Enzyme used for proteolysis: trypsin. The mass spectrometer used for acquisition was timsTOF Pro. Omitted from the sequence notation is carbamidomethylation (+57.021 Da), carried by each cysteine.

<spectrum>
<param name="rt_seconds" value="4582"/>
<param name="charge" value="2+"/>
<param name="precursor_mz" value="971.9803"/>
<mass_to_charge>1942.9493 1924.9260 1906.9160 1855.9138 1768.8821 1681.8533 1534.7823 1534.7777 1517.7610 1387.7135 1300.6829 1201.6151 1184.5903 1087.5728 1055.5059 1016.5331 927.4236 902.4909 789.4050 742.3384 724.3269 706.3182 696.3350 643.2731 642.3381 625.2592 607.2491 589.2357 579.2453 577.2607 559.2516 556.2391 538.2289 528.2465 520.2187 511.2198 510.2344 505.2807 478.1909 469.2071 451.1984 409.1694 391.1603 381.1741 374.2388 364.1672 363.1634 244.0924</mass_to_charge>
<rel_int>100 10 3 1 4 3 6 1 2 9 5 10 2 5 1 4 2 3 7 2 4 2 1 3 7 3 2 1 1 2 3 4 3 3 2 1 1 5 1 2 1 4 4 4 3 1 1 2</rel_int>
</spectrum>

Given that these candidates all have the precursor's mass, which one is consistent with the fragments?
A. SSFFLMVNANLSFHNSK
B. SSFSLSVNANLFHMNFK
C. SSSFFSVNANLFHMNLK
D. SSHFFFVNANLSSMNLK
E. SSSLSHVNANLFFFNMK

SSSFFSVNANLFHMNLK (C).

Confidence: secure, 99%
Assignments: 244.0924: b3-H2O, 374.2388: y3, 381.1741: a4, 391.1603: b4-H2O, 409.1694: b4, 469.2071: int. SSFF, 505.2807: y4, 528.2465: a5, 538.2289: b5-H2O, 556.2391: b5, 625.2592: b6-H2O, 642.3381: y5, 643.2731: b6, 724.3269: b7-H2O, 742.3384: b7, 789.4050: y6, 902.4909: y7, 927.4236: b9, 1016.5331: y8, 1087.5728: y9, 1184.5903: y10-NH3, 1201.6151: y10, 1300.6829: y11, 1387.7135: y12, 1517.7610: y13-NH3, 1534.7823: y13, 1681.8533: y14, 1768.8821: y15, 1855.9138: y16, 1942.9493: p